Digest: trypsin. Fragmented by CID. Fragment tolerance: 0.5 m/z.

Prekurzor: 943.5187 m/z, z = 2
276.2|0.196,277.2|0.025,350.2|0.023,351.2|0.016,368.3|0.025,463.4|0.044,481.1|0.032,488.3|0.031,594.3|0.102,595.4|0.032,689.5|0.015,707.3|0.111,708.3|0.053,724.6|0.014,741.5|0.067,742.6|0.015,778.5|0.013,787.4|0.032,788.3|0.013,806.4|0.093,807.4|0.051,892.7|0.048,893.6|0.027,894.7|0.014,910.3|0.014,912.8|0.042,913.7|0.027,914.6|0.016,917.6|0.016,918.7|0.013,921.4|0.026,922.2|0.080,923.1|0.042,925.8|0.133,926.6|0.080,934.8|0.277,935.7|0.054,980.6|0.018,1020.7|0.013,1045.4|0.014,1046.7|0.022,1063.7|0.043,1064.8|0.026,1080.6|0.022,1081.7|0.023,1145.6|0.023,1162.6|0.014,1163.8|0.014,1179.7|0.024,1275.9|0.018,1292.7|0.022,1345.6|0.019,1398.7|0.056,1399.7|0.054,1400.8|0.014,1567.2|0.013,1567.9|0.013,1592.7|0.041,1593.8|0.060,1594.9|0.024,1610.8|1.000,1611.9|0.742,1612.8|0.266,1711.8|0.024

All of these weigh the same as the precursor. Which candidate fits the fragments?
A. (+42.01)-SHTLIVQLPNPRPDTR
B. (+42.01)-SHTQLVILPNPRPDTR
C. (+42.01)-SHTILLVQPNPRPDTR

Pick C, (+42.01)-SHTILLVQPNPRPDTR. Matched fragment ions of the b and y series: 13 for A, 11 for B and 16 for C.

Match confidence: 99%
Fragment assignments: y2 at 276.2 | b3-H2O at 350.2 | b3 at 368.3 | b4-H2O at 463.4 | b4 at 481.1 | y4 at 488.3 | b5 at 594.3 | b5 isotope at 595.4 | b6 at 707.3 | b6 isotope at 708.3 | y6 at 741.5 | y6 isotope at 742.6 | b7 at 806.4 | b7 isotope at 807.4 | precursor-H2O++ at 934.8 | y9 at 1080.6 | b10 at 1145.6 | y10 at 1179.7 | y11 at 1292.7 | b12 at 1398.7 | b12 isotope at 1399.7 | b14-H2O at 1592.7 | b14-NH3 at 1593.8 | b14-NH3 isotope at 1594.9 | b14 at 1610.8 | b14 isotope at 1611.9 | b15 at 1711.8